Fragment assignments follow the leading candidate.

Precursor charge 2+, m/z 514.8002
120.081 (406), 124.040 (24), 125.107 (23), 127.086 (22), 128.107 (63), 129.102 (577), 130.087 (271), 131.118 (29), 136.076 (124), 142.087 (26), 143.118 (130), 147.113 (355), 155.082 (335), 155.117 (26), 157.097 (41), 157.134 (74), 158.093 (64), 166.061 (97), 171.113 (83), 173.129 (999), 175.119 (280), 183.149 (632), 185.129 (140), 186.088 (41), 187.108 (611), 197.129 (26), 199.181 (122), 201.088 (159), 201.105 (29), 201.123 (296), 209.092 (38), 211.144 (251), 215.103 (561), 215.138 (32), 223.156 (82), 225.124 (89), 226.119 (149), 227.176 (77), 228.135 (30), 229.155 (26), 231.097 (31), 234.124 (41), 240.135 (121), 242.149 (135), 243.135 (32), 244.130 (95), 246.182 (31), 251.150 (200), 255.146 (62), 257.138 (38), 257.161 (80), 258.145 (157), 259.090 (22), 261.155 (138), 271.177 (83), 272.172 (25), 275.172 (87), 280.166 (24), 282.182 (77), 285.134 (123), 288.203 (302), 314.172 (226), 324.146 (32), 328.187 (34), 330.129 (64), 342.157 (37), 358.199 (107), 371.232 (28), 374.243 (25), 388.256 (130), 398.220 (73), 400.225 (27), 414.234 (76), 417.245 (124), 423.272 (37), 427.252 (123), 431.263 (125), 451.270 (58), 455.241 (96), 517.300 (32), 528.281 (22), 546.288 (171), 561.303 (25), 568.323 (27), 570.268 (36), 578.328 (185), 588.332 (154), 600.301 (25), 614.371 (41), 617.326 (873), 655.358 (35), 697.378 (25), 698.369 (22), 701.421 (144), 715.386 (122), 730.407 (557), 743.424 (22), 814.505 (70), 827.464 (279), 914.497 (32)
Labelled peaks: 120.081 -> immonium F, 129.102 -> y(1)-H2O, 130.087 -> y(1)-NH3, 147.113 -> y(1), 173.129 -> a(2), 201.123 -> b(2), 244.130 -> y(2)-NH3, 261.155 -> y(2), 328.187 -> b(6)^2, 342.157 -> int HFG, 358.199 -> y(6)^2, 374.243 -> y(3), 398.220 -> int LHF, 414.234 -> y(4)-NH3, 423.272 -> a(4), 431.263 -> y(4), 451.270 -> b(4), 455.241 -> int LHFG, 561.303 -> y(5)-NH3, 578.328 -> y(5), 655.358 -> b(6), 698.369 -> y(6)-NH3, 715.386 -> y(6)
Possible peptides:
* SILHFGLNK (0.99)
PTMs: none
Precursor error: +4.3 ppm
Explained intensity: 31%
Cleavages seen: 7 of 8
Protein match: Conserved domain protein (TDE_2737, Q73J39)
Residues: 96-104
Order not fixed by the main ion series: S1-I2

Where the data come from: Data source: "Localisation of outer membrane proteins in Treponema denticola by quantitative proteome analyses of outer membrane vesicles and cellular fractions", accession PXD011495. Sample organism: Treponema denticola ATCC 35405. Experimental condition: strain: ATCC 35405. Protease for the digest: trypsin. Recorded with HCD fragmentation (instrument: Q Exactive).